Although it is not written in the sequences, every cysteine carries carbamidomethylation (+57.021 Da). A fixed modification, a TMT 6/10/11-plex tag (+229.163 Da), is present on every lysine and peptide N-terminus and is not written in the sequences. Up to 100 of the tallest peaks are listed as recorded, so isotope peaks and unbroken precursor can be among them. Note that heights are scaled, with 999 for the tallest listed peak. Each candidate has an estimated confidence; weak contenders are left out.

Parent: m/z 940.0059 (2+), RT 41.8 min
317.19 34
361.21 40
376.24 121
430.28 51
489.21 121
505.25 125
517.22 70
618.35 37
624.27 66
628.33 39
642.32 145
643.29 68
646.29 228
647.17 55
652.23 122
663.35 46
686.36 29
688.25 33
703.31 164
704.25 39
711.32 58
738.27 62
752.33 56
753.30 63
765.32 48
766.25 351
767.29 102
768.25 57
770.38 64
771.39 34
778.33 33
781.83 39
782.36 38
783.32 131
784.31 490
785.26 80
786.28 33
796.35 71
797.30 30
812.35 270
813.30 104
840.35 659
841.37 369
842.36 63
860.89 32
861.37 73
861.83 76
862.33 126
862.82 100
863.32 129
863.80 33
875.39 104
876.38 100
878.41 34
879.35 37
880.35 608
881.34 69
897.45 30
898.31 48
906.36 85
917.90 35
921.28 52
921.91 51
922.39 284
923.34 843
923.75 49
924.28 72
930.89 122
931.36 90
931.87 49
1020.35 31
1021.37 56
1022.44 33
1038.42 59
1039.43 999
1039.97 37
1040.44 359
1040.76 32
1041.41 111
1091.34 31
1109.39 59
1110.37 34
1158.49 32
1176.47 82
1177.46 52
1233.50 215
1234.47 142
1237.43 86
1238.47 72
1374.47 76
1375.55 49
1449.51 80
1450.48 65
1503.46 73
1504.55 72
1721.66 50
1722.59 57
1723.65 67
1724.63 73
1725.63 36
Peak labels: 376.24: y1 +K, 505.25: y2 +E, 642.32: y3 +H, 770.38: y4 +Q, 1039.43: y7 +PTA, 1176.47: y8 +H, 1233.50: y9 +G, 781.83: y12²⁺ +LSE, 317.19: b1 +S, 430.28: b2 +L, 517.22: b3 +S, 646.29: b4 +E, 703.31: b5 +G, 840.35: b6 +H, 1038.42: b8 +PT, 1109.39: b9 +A, 1237.43: b10 +Q, 624.27: y3-H2O, 753.30: y4-NH3, 1158.49: y8-H2O, 628.33: b4-H2O, 489.21: a3, 618.35: a4, 812.35: a6, 930.89: p-H2O²⁺, 643.29: y3 isotope, 647.17: b4 isotope, 704.25: b5 isotope, 771.39: y4 isotope, 1110.37: b9 isotope, 1177.46: y8 isotope, 1234.47: y9 isotope, 1238.47: b10 isotope
Assignment: SLSEGHPTAQHEK
Conf.: 99%
Modifications: only the fixed ones | Formula: C75[13C]8H133N21[15N]2O26 | Calculated monoisotopic mass: 1878.0001 Da | Error: -1.5 ppm | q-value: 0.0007 | Observed mass: 1877.997 Da

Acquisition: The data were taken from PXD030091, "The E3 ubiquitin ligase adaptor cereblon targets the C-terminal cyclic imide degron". Species in the dataset: Homo sapiens and Bos taurus. The study maps C-terminal cyclic imide post-translational modifications in proteins and tests whether the E3 ligase adaptor cereblon recognises them as degrons. Proteomes of tissues (red blood cells, bovine lens) and human cell lines were profiled by TMT-labelled quantitative proteomics to see how cereblon regulates these modifications globally. Sample details: strain: MM.1S; material: cultured cells; extract: tryptic peptides, high-pH reversed-phase fraction; fraction: 8. Protein digestion was performed with trypsin. Precursors were fragmented using CID; instrument: Orbitrap Fusion Lumos. Low-resolution MS/MS; allow 0.5 m/z on fragment masses.